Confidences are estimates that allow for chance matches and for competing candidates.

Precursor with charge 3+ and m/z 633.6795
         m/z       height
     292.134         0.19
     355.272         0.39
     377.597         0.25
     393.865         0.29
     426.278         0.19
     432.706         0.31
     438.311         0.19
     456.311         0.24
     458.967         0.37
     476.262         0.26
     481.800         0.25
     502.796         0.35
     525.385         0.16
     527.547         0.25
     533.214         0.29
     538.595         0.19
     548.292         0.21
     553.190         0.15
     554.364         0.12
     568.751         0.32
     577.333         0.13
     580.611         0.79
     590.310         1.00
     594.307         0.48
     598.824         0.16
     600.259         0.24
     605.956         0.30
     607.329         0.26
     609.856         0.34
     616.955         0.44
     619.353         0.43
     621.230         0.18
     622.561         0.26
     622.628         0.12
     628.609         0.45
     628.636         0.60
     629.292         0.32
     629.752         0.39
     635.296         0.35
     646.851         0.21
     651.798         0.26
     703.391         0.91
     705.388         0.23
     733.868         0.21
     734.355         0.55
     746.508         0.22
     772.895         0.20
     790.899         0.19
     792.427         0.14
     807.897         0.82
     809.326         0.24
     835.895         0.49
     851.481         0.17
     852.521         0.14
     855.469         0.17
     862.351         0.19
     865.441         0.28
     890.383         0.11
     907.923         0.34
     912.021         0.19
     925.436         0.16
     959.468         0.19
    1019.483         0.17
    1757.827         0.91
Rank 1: KLITPPISEGC[Carbamidomethyl]LNGIMR (confidence 90%)
Mods: carbamidomethylation on C11 | Elemental formula: C82H143N23O24S2 | Theoretical neutral mass: 1898.0118 Da | Cleavages seen: 5 of 16 | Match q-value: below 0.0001 | Measured neutral mass: 1898.017 Da
Peaks accounted for: 355.27 = b(3), 438.31 = b(4)-18, 456.31 = b(4), 476.26 = y(4), 590.31 = y(5), 598.82 = b(11)^2, 646.85 = b(12)-17^2, 703.39 = y(6), 772.90 = y(14)^2

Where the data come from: Taxonomy: Flavobacterium johnsoniae. The sample: medium: CYE medium. Digestion enzyme: trypsin. The data come from timsTOF Pro.